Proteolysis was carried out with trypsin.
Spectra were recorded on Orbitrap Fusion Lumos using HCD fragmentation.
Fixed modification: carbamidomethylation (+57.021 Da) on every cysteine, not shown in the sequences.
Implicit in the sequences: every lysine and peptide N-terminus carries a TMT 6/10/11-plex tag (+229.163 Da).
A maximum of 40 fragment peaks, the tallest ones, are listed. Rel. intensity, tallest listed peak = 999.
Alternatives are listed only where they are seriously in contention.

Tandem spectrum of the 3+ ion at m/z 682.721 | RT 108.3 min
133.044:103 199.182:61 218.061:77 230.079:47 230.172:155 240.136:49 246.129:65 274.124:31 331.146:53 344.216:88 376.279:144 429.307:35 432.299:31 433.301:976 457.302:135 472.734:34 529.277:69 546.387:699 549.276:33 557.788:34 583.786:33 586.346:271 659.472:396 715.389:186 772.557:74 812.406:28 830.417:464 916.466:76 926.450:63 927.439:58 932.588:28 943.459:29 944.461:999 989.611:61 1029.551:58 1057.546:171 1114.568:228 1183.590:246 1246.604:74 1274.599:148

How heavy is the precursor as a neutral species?
2045.141 Da [(m/z − 1.00728) × 3].

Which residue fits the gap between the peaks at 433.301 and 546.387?
Measured gap 113.086 versus residue mass 113.084: a match to leucine or isoleucine (L/I).

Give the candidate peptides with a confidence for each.
NLEEDNIGCIILGK (0.99)

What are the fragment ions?
Imm-C(cam) = 133.04, internal-GC = 218.06, internal-DN = 230.08, tag ion = 230.17, internal-CI-28 = 246.13, internal-CI = 274.12, internal-IGC = 331.15, b1 = 344.22, y1 = 376.28, a2 = 429.31, y2 = 433.30, b2 = 457.30, y3 = 546.39, b3 = 586.35, y4 = 659.47, b4 = 715.39, y5 = 772.56, b5-18 = 812.41, b5 = 830.42, a6 = 916.47, b6-18 = 926.45, b6-17 = 927.44, y6 = 932.59, b6 = 944.46, y7 = 989.61, a7 = 1029.55, b7 = 1057.55, b8 = 1114.57, a9 = 1246.60, b9 = 1274.60